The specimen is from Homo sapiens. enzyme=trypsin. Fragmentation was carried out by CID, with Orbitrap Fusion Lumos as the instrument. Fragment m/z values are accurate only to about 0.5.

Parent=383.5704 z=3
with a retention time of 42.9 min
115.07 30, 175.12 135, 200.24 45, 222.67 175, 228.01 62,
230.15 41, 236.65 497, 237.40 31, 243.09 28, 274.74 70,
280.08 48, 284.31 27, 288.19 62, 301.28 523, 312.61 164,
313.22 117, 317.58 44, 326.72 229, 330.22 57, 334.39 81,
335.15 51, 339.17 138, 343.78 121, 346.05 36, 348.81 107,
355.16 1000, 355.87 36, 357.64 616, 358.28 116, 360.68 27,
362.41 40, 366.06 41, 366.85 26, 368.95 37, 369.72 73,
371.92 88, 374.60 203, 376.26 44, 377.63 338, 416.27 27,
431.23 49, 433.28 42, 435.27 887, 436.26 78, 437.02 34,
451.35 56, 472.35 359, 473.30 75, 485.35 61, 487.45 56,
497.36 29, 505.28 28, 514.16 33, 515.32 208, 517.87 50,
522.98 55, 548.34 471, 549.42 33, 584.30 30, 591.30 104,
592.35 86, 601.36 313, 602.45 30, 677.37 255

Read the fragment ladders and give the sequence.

For precursor m/z 383.5704 and charge 3+: neutral mass 1147.689 Da.

Reading the y ions from the C-terminus, with water plus a proton (19.018) as the start:
y1 175.12: +156.10 = R
y2 288.19: +113.07 = L/I
y3 435.27: +147.08 = F
y4 548.34: +113.07 = L/I
y5 677.37: +129.03 = E
Remaining mass between the last y ion and MH+: 471.33 = possibly K(+229.16) + N (order not shown)

b ladder, starting at 1.007 for a proton, read from the N-terminus:
b2 472.35: +471.34 = possibly K(+229.16) + N (order not shown)
b3 601.36: +129.01 = E

Partial sequence: <471.34>ELFLR. Each L may be isoleucine.

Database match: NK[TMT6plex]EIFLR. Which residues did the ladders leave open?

Gap 471.34 -> NK[TMT6plex] (471.301)
Calculated mass 1147.692 Da; observed 1147.689 Da.

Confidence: 99%
Peak identities:
ion	m/z
y3+	435.27
b4++	357.64
b3++	301.28
b2++	236.65
y4+	548.34
b2+	472.35
prec-H2O+++	377.63
b3+	601.36
y5+	677.37
y5++	339.17
y1+	175.12
b4-H2O++	348.81
y3+ isotope	436.26
b2+ isotope	473.30
y4++	274.74
y2+	288.19
y6++	517.87
b5++	431.23
y4+ isotope	549.42
b3-NH3+	584.30
b3+ isotope	602.45